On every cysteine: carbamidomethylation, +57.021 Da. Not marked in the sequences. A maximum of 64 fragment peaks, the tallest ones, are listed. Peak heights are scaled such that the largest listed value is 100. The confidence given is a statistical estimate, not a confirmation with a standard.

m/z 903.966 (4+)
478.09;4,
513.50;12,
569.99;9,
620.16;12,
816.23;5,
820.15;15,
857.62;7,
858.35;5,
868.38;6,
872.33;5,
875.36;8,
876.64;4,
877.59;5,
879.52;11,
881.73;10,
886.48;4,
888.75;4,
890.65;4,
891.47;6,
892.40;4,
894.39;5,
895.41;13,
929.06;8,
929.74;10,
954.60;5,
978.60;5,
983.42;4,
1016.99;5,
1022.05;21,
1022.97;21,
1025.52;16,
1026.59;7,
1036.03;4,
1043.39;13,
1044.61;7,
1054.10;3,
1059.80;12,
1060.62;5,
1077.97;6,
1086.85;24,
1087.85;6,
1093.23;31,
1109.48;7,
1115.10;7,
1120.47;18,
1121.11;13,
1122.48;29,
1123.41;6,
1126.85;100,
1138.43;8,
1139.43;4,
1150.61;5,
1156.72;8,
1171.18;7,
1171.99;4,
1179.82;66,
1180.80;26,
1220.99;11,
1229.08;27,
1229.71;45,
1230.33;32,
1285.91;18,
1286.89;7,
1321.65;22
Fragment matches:
y11^2 or y16^3	620.16
y21^3	820.15
y8	868.38
y16^2	929.06
y17^2	1022.05
b9-H2O	1025.52
b9-H2O 13C	1026.59
b9	1043.39
y27^3	1059.80
y18^2	1086.85
y19^2	1122.48
y20^2	1179.82
y21^2	1229.08
y22^2	1285.91
y23^2	1321.65
Top hit: VHTVEDYQAIVDAEWNILYDKLEKIHQSGAK
Confidence: very strong
Mods: none
Elemental formula: C163H250N42O51
Explained intensity: 35%
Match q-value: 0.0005
Organism: Mus musculus
Precursor neutral mass: 3611.835 Da

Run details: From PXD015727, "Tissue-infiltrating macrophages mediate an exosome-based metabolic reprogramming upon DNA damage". The sample originates from Mus musculus. Experimental condition: run type: fraction series; material: bone marrow-derived macrophage conditioned medium; medium: serum-free medium; time: 24 hours culture; extract: SDS-PAGE gel slices, in-gel trypsin digest. Proteolysis: trypsin. The mass spectrometer was LTQ Orbitrap. MS2 resolution: low (0.5 m/z tolerance).